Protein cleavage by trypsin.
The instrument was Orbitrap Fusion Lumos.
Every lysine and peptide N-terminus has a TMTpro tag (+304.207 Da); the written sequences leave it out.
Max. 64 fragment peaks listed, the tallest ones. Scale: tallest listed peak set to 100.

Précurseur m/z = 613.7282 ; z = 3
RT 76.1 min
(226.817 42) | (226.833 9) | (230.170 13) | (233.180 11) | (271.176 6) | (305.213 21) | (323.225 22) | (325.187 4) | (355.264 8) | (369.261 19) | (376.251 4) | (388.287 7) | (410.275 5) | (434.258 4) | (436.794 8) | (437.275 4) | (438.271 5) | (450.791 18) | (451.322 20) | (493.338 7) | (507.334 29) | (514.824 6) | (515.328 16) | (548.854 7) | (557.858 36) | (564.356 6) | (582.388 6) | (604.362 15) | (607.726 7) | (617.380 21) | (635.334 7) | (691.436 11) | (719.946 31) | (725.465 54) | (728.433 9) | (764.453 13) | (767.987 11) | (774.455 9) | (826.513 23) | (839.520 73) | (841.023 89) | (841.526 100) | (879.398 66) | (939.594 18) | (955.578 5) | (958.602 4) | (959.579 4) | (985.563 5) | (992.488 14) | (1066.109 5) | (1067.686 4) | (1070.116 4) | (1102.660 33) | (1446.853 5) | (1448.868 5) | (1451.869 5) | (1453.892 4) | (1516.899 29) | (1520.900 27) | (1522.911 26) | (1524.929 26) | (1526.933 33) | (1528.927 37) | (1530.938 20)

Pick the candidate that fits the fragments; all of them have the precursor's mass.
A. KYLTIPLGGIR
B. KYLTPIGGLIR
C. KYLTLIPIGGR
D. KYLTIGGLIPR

KYLTPIGGLIR, candidate B.

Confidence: near certain
Ion assignments:
* 271.18 = y(2)-17
* 305.21 = tag ion
* 325.19 = int(PIGG)
* 369.26 = b(1)^2
* 438.27 = int(PIGGL)
* 450.79 = b(2)^2
* 507.33 = b(3)^2
* 515.33 = y(5)
* 548.85 = b(4)-18^2
* 557.86 = b(4)^2
* 607.73 = parent-18^3
* 691.44 = b(7)^2
* 719.95 = b(8)^2
* 725.47 = y(7)
* 826.51 = y(8)
* 939.59 = y(9)
* 1102.66 = y(10)